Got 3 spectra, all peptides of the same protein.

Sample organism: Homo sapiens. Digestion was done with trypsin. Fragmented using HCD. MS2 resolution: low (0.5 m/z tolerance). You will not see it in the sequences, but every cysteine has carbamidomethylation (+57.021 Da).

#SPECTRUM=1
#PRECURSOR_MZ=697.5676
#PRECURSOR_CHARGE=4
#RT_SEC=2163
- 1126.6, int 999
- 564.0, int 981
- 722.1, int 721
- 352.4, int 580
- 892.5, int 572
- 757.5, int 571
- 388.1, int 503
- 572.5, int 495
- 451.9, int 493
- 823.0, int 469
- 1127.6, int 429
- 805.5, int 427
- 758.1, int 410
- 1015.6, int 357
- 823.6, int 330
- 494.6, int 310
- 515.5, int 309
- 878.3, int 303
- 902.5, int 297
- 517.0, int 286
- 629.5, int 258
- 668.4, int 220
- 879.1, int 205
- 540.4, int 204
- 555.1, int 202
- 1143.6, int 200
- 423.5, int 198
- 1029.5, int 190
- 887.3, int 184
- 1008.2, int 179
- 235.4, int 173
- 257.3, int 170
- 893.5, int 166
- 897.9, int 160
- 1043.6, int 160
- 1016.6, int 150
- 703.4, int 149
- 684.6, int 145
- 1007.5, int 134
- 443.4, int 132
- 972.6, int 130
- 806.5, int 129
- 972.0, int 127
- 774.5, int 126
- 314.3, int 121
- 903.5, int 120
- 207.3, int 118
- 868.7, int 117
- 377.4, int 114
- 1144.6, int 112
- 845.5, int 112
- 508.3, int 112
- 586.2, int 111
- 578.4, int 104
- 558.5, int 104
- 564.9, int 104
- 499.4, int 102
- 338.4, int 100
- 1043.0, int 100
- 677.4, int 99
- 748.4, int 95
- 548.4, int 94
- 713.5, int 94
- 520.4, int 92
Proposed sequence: PSFSFHAAGLQMAGQMPHSHQYSDR
P(correct): 0.99
Explained peaks: b3-H2O at 314.3; b6 2+ at 352.4; y3 at 377.4; b7 2+ at 388.1; b8 2+ at 423.5; b9 2+ at 451.9; b10 2+ at 508.3; y8 2+ at 515.5; y4 at 540.4; y9 2+ at 564.0; b11 2+ at 572.5; y5 at 668.4; b6 at 703.4; y12 2+ at 722.1; y13 2+ at 757.5; b7 at 774.5; y6 at 805.5; y6 M+1 at 806.5; y14 2+ at 823.0; b8 at 845.5; y15 2+ at 887.3; y7 at 892.5; y7 M+1 at 893.5; b9 at 902.5; b9 M+1 at 903.5; y17 2+ at 972.0; y18 2+ at 1007.5; b10 at 1015.6; b10 M+1 at 1016.6; y8 at 1029.5; y19 2+ at 1043.0; y9 at 1126.6; y9 M+1 at 1127.6; b11 at 1143.6; b11 M+1 at 1144.6

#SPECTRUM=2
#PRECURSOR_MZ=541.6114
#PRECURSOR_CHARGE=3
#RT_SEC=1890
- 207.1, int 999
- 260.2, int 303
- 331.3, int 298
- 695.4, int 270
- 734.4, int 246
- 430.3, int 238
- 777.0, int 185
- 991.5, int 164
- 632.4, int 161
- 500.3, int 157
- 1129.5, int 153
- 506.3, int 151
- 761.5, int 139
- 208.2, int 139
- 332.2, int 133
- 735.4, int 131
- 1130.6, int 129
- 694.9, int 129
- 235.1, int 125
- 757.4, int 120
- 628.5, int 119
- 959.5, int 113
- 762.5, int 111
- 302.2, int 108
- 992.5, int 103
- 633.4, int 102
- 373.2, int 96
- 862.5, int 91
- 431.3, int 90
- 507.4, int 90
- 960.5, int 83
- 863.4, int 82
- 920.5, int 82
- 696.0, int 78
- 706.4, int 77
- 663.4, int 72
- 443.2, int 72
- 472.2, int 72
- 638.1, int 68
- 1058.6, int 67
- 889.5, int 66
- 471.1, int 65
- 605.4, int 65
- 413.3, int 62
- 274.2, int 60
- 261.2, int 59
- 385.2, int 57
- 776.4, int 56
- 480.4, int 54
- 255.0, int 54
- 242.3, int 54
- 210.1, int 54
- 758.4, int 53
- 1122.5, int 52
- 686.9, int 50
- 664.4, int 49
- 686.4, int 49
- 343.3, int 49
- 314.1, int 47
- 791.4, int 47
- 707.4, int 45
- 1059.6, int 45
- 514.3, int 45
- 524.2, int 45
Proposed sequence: AYDRVEQEW(ox)VAIK
P(correct): 0.90
Explained peaks: a2 at 207.1; b2 at 235.1; y2-H2O at 242.3; y2 at 260.2; y3 at 331.3; y4 at 430.3; y4 M+1 at 431.3; b4 at 506.3; b5 at 605.4; y10-H2O 2+ at 628.5; y5 at 632.4; y11 2+ at 694.9; b6 at 734.4; b6 M+1 at 735.4; y6 at 761.5; y12 2+ at 776.4; b7 at 862.5; y7 at 889.5; b8 at 991.5; b8 M+1 at 992.5

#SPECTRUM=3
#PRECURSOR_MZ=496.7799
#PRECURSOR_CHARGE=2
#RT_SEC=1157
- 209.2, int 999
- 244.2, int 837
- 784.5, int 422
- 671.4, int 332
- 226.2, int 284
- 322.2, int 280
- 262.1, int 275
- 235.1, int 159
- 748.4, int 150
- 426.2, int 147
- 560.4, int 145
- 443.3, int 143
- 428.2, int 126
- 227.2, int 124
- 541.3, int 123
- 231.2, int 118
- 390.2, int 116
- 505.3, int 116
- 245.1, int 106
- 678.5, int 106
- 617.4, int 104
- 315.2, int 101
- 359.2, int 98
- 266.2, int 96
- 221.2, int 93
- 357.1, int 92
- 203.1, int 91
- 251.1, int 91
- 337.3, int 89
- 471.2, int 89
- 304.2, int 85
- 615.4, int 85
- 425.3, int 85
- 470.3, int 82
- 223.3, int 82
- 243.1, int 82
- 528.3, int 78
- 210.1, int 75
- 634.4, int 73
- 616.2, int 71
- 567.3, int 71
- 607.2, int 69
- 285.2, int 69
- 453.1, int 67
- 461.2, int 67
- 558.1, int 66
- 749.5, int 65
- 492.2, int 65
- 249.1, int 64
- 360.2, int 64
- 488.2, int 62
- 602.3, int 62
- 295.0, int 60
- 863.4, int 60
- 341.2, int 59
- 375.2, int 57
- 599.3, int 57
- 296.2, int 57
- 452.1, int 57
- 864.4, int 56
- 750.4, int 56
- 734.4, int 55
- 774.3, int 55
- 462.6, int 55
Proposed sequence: AHILDQAPK
P(correct): 0.99
Explained peaks: b2 at 209.2; y2-H2O at 226.2; y2 at 244.2; b3-H2O at 304.2; y3 at 315.2; b3 at 322.2; y4 at 443.3; y6 at 671.4; b6 at 678.5; b7 at 749.5; y7 at 784.5

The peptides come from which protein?
Dual specificity tyrosine-phosphorylation-regulated kinase 1A (DYRK1A, Q13627).

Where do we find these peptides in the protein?
PSFSFHAAGLQMAGQMPHSHQYSDR (19-43), AYDRVEQEWVAIK (176-188), AHILDQAPK (382-390).

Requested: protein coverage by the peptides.
The covered part amounts to 47 of 763 residues (6%).